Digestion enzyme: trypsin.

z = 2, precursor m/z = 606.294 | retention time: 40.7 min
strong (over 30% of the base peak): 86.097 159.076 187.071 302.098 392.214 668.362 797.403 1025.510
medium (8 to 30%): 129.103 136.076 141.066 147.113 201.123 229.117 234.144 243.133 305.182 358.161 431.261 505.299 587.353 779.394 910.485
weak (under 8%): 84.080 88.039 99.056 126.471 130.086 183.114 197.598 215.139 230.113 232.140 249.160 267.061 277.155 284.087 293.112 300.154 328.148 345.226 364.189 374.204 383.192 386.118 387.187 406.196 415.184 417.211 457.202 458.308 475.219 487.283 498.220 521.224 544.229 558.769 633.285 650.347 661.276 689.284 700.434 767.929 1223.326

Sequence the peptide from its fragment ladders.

Given a precursor m/z of 606.294 and a charge of 2+, the neutral mass equals 1210.573 Da.

From a start of water plus a proton (19.018), the y ions read from the C-terminal end:
y1 147.113: +128.095 = K
y2 234.144: +87.031 = S
y3 305.182: +71.038 = A
y4 392.214: +87.032 = S
y5 505.299: +113.085 = L/I
y6 668.362: +163.063 = Y
y7 797.403: +129.041 = E
y8 910.485: +113.082 = L/I
y9 1025.510: +115.025 = D
Whole peptide (MH+) minus the last y ion: 186.07 = a gap, perhaps W, or A + D, or E + G

b fragments, read from the N-terminus, starting with one proton (1.007):
b ion 187.071: +186.064 = a gap, perhaps W, or A + D, or E + G
b ion 302.098: +115.027 = D
b ion 415.184: +113.086 = L/I
b ion 544.229: +129.045 = E

Reading, N- to C-terminus: <186.064>DLEYLSASK (unresolved stretches are given as masses). L stands for leucine or isoleucine, which have the same mass.

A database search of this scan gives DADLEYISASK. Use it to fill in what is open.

Gap 186.064 -> DA (186.064)
The whole peptide comes to 1210.572 Da, against 1210.573 measured.

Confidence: secure, 99%
Fragment matches: 159.08 -> a2, 302.10 -> b3, 797.40 -> y7, 187.07 -> b2, 668.36 -> y6, 392.21 -> y4, 86.10 -> imm. L/I, 1025.51 -> y9, 910.49 -> y8, 201.12 -> int. IS, 505.30 -> y5, 234.14 -> y2, 779.39 -> y7-H2O, 229.12 -> int. DL, 243.13 -> int. LE, 358.16 -> int. DLE, 305.18 -> y3, 136.08 -> imm. Y, 147.11 -> y1, 129.10 -> y1-H2O, 406.20 -> int. LEY, 88.04 -> a1, 387.19 -> a4, 284.09 -> b3-H2O, 521.22 -> int. DLEY, 544.23 -> b5, 249.16 -> int. YI-CO, 293.11 -> int. EY, 84.08 -> imm. K-NH3, 130.09 -> y1-NH3, 415.18 -> b4, 215.14 -> int. LE-CO, 374.20 -> y4-H2O, 650.35 -> y6-H2O, 277.16 -> int. YI, 364.19 -> int. YIS, 183.11 -> int. IS-H2O, 487.28 -> y5-H2O, 300.15 -> int. ADL
Likely interfering peptide: KREEISDEEIELLGR (3+, m/z 605.98): 232.14 -> y2, 345.23 -> y3, 458.31 -> y4, 587.35 -> y5, 700.43 -> y6